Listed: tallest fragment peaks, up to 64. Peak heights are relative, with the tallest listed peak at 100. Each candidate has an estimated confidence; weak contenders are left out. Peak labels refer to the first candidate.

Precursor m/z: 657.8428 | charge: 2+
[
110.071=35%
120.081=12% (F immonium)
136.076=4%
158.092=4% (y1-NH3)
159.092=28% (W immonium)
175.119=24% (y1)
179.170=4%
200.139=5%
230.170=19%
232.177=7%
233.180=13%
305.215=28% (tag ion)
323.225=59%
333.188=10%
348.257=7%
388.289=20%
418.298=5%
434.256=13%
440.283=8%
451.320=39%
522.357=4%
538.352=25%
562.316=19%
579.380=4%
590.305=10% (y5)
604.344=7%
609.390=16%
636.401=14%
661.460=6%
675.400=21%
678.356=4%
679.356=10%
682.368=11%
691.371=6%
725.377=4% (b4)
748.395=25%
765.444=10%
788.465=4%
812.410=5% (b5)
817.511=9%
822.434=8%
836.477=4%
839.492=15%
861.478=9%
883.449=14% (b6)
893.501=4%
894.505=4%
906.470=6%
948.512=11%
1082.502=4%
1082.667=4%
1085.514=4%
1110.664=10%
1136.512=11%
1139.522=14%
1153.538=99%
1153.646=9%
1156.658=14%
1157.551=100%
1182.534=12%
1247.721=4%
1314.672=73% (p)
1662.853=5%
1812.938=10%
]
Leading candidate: [+304.2071]-GFSESAWAR - fairly high
Elemental formula: C53[13C]7H88N14[15N]2O17
Monoisotopic mass: 1313.6689 Da
Error: +1.6 ppm
Intensity explained: 20%
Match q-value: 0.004

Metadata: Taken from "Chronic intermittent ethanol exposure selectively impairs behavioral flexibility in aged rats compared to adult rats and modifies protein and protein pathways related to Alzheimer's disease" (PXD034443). The sample was taken from Rattus norvegicus. Conditions of this sample: material: hippocampus; time: aged (70 weeks old at start); tmt mix: ethanol gavage and water gavage rats; fraction: 2. Enzyme: trypsin. The measurements were made on Q Exactive HF.